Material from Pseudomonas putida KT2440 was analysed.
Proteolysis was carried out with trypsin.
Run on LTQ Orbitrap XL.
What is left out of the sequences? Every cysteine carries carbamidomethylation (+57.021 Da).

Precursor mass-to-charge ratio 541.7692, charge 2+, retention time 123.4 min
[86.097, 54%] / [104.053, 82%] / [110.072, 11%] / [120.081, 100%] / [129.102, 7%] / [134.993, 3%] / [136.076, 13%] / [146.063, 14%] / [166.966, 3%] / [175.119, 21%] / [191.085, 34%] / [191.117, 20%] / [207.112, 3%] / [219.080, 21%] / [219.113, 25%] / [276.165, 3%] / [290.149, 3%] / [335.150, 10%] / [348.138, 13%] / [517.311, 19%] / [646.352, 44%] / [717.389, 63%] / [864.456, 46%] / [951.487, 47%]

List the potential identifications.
{"MSFAEQLTR": "secure"}

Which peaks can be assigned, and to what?
86.10 is L/I immonium; 104.05 is M immonium; 120.08 is F immonium; 175.12 is y1; 191.09 is a2; 191.12 is internal FA-CO; 219.08 is b2; 219.11 is internal FA; 276.17 is y2; 348.14 is b3-H2O; 517.31 is y4; 646.35 is y5; 717.39 is y6; 864.46 is y7; 951.49 is y8

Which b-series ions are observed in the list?
b2.

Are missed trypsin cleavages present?
Zero missed sites.

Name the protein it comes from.
YecA family protein (PP_4517, Q88EE8), residues 1 to 9.

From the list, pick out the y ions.
y1, y2, y4, y5, y6, y7 and y8.